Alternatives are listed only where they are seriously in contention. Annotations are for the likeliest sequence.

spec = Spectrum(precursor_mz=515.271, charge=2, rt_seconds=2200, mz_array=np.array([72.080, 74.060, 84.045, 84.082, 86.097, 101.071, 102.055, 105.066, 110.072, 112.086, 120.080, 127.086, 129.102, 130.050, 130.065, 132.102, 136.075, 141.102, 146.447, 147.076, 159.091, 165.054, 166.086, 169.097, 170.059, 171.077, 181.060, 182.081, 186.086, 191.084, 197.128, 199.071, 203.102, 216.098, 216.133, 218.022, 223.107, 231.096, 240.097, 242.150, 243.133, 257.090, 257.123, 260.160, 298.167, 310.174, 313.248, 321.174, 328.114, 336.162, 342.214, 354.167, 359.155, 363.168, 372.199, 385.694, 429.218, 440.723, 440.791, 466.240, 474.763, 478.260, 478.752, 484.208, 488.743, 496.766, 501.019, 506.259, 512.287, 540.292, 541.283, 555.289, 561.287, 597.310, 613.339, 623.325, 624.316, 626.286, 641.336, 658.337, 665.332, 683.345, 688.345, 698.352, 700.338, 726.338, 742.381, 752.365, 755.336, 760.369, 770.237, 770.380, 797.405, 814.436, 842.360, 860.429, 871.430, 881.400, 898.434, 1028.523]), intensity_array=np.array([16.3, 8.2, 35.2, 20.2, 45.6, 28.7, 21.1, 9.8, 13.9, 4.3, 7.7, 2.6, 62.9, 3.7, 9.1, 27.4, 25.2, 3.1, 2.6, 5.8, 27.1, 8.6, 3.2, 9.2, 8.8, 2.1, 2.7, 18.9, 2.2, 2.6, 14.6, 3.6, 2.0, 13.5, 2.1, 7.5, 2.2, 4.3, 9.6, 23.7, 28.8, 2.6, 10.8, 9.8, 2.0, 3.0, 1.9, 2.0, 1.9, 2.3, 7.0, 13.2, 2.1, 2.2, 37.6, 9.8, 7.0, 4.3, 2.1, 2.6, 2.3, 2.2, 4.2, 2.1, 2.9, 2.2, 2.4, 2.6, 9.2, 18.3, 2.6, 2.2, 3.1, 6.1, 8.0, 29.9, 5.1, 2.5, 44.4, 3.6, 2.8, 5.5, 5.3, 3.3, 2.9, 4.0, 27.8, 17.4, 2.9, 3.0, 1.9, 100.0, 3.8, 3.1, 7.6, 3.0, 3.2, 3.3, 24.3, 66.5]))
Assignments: y1+ at 132.102, y2+ at 260.160, y5+ at 561.287, y6+ at 658.337, y7+ at 814.436, b2+ at 216.098, b3+ at 372.199, b5+ at 540.292, b6+ at 641.336, b6++ at 321.174, b7+ at 770.380, b7++ at 385.694, b8+ at 898.434, y2-H2O+ at 242.150, y2-NH3+ at 243.133, y7-NH3+ at 797.405, b2-NH3+ at 199.071, b6-H2O+ at 623.325, b6-NH3+ at 624.316, b7-H2O+ at 752.365, b8-NH3+ at 881.400, b8-H2O++ at 440.723, a6+ at 613.339, a7+ at 742.381, precursor-H2O++ at 506.259, internal TEQ at 359.155, immonium T at 74.060, immonium E-H2O at 84.045, immonium L/I at 86.097, immonium Q at 101.071, immonium E at 102.055, immonium R-NH3 at 112.086
Suggested sequence: SQRPATEQL
Probability correct: 99%
Close rivals: none
Modified residues: none; Elemental formula: C42H72N14O16; Cleavages seen: 7 of 8; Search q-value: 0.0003; Protein: TRAF2 and NCK-interacting protein kinase (TNIK, Q9UKE5); Neutral mass: 1028.527 Da; Order not fixed by the main ion series: S1-Q2

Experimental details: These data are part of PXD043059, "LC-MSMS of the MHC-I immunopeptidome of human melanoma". The sample derives from Homo sapiens. Recorded for this sample: extract: MHC class I immunoprecipitated peptides. Peptides analyzed as is, no protease digest. Which instrument? orbitrap.